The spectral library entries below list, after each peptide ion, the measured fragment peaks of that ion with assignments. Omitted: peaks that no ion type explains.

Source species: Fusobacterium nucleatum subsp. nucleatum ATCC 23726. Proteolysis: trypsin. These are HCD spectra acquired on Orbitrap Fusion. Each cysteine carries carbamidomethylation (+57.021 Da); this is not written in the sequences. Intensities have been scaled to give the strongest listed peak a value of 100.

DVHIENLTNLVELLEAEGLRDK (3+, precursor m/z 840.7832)
m/z 200.139 (I=10) [int. NL-CO]
m/z 215.139 (I=13) [int. LT]
m/z 228.134 (I=9) [int. NL]
m/z 229.118 (I=14) [int. VE]
m/z 243.134 (I=18) [int. IE]
m/z 334.152 (I=17) [b3-H2O]
m/z 352.162 (I=88) [b3]
m/z 452.731 (I=17) [b8-H2O 2+]
m/z 465.247 (I=27) [b4]
m/z 509.753 (I=23) [b9-H2O 2+]
m/z 518.758 (I=11) [b9 2+]
m/z 575.300 (I=42) [b10 2+]
m/z 588.348 (I=52) [y5]
m/z 594.290 (I=20) [b5]
m/z 624.834 (I=11) [b11 2+]
m/z 708.333 (I=34) [b6]
m/z 717.391 (I=34) [y6]
m/z 788.428 (I=75) [y7]
m/z 821.418 (I=43) [b7]
m/z 899.463 (I=14) [y8-H2O]
m/z 904.456 (I=30) [b8-H2O]
m/z 917.472 (I=100) [y8]
m/z 922.467 (I=20) [b8]
m/z 1018.497 (I=23) [b9-H2O]
m/z 1030.555 (I=79) [y9]
m/z 1036.509 (I=74) [b9]
m/z 1143.639 (I=49) [y10]
m/z 1149.592 (I=52) [b10]
m/z 1254.671 (I=15) [y11-H2O]
m/z 1272.682 (I=84) [y11]
m/z 1371.750 (I=31) [y12]
m/z 1377.703 (I=19) [b12]
m/z 1484.834 (I=9) [y13]
Confidence: 0.99

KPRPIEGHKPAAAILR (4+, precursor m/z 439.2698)
m/z 169.098 (I=13) [int. PA]
m/z 175.119 (I=24) [y1]
m/z 240.135 (I=13) [int. PAA]
m/z 254.162 (I=17) [int. PR]
m/z 271.177 (I=9) [y2-NH3]
m/z 288.204 (I=9) [y2]
m/z 311.172 (I=15) [int. PAAA]
m/z 356.230 (I=10) [y7 2+]
m/z 401.288 (I=9) [y3]
m/z 424.257 (I=7) [int. PAAAI]
m/z 458.263 (I=23) [b8 2+]
m/z 472.326 (I=17) [y4]
m/z 543.363 (I=37) [y5]
m/z 593.343 (I=9) [int. PRPIE]
m/z 614.400 (I=46) [y6]
m/z 650.364 (I=37) [int. PRPIEG]
m/z 662.365 (I=8) [int. PIEGHK]
m/z 711.453 (I=100) [y7]
m/z 915.517 (I=16) [b8]
Confidence: 0.99

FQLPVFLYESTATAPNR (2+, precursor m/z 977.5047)
m/z 169.134 (I=29) [int. PV-CO]
m/z 175.119 (I=16) [y1]
m/z 197.129 (I=29) [int. PV]
m/z 259.108 (I=20) [b2-NH3]
m/z 276.135 (I=100) [b2]
m/z 344.197 (I=34) [int. PVF]
m/z 386.215 (I=21) [y3]
m/z 389.220 (I=12) [b3]
m/z 457.283 (I=11) [int. LPVF]
m/z 629.338 (I=15) [y6]
m/z 730.386 (I=17) [y7]
m/z 817.419 (I=38) [y8]
m/z 946.461 (I=31) [y9]
m/z 1109.524 (I=61) [y10]
m/z 1222.609 (I=38) [y11]
m/z 1369.677 (I=42) [y12]
m/z 1565.799 (I=79) [y14]
Confidence: 0.99

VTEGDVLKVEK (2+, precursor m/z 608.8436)
m/z 129.102 (I=61) [y1-H2O]
m/z 130.086 (I=19) [y1-NH3]
m/z 147.113 (I=32) [y1]
m/z 173.129 (I=100) [a2]
m/z 183.113 (I=60) [b2-H2O]
m/z 201.124 (I=57) [b2]
m/z 203.103 (I=48) [int. TE-CO]
m/z 231.098 (I=35) [int. TE]
m/z 242.187 (I=31) [int. LK]
m/z 258.145 (I=26) [y2-H2O]
m/z 272.125 (I=25) [int. GDV]
m/z 276.156 (I=21) [y2]
m/z 302.099 (I=18) [int. EGD]
m/z 312.156 (I=18) [b3-H2O]
m/z 375.225 (I=34) [y3]
m/z 385.209 (I=23) [int. GDVL]
m/z 401.168 (I=17) [int. EGDV]
m/z 499.781 (I=24) [y9-H2O 2+]
m/z 503.320 (I=51) [y4]
m/z 559.310 (I=35) [y10 2+]
m/z 616.404 (I=43) [y5]
m/z 715.473 (I=30) [y6]
m/z 830.500 (I=16) [y7]
m/z 842.464 (I=15) [b8]
m/z 887.521 (I=95) [y8]
m/z 998.552 (I=16) [y9-H2O]
m/z 1016.564 (I=68) [y9]
m/z 1117.611 (I=33) [y10]
Confidence: 0.99